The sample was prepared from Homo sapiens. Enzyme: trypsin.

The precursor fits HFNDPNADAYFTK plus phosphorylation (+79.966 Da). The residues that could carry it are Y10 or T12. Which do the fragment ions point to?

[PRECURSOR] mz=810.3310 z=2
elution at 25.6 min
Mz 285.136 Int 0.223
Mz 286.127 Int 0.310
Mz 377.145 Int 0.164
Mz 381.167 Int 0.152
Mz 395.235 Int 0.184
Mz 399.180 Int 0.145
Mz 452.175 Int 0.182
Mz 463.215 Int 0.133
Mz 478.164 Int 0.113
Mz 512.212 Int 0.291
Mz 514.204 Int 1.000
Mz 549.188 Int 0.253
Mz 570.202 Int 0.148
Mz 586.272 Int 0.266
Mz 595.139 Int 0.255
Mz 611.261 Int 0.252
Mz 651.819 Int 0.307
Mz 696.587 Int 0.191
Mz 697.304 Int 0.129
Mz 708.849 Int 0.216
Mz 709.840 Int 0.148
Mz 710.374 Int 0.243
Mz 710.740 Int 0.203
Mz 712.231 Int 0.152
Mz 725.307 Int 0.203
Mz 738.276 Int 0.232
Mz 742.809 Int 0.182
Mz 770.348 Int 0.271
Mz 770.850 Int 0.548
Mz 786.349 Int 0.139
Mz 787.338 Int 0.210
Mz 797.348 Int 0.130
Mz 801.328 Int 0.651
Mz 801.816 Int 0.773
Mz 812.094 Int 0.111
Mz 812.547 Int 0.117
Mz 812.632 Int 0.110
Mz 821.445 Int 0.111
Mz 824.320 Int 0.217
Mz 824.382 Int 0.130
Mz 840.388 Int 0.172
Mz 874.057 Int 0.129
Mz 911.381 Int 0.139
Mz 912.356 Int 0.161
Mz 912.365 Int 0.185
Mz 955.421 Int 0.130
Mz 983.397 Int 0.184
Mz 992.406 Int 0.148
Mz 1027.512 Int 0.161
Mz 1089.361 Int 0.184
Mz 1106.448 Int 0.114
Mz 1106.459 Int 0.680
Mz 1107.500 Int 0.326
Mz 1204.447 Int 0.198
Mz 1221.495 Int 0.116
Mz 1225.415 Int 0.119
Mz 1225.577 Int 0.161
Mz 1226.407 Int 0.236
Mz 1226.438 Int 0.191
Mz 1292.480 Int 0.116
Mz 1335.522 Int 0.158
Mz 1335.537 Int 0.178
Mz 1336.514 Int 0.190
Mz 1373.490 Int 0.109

Y10, not T12, is consistent with y_3 at 395.235 and b_10 at 1225.415. Y10 is the site: HFNDPNADAY[+79.9663]FTK.

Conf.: confident
Peak annotations:
y_3: 395.235
y_6: 824.320
y_9: 1106.459
y_10: 1221.495
y_11: 1335.522
b_2: 285.136
b_3: 399.180
b_4: 514.204
b_5: 611.261
b_6: 725.307
b_8: 911.381
b_10: 1225.415
y_10-NH3: 1204.447
b_3-H2O: 381.167
precursor-H2O 2+: 801.328
precursor-NH3 2+: 801.816
internal FND: 377.145
y_11 M+1: 1336.514